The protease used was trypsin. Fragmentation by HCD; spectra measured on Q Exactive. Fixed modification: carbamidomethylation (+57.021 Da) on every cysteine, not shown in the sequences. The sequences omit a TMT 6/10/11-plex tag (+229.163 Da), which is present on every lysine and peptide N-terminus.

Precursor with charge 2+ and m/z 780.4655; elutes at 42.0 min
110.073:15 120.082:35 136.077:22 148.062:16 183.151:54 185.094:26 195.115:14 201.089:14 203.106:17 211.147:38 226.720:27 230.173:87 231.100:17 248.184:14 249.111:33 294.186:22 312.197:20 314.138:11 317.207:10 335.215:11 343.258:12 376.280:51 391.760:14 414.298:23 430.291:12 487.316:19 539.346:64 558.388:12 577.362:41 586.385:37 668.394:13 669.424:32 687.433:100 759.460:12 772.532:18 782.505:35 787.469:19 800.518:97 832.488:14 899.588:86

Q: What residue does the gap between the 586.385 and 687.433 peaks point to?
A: Gap 101.048: threonine (T), residue mass 101.048.

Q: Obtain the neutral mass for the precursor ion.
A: By the relation M = (m/z − 1.00728) × 2, M is 1558.916 Da.

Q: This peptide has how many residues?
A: Residues: 13.

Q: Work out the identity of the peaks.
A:
- y1+, 148.06
- internal PI-CO, 183.15
- internal TT-H2O, 185.09
- internal TT, 203.11
- internal PI, 211.15
- cleaved tag, 230.17
- y2-H2O+, 231.10
- y2+, 249.11
- internal PIT-H2O, 294.19
- internal PIT, 312.20
- b1+, 317.21
- b2+, 430.29
- b3+, 487.32
- a4+, 558.39
- b4+, 586.39
- b5-H2O+, 669.42
- b5+, 687.43
- a6+, 772.53
- b6-H2O+, 782.51
- b6+, 800.52
- b7+, 899.59

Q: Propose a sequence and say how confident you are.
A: SIGVTIVPITTTE
ID confidence: very high, 99%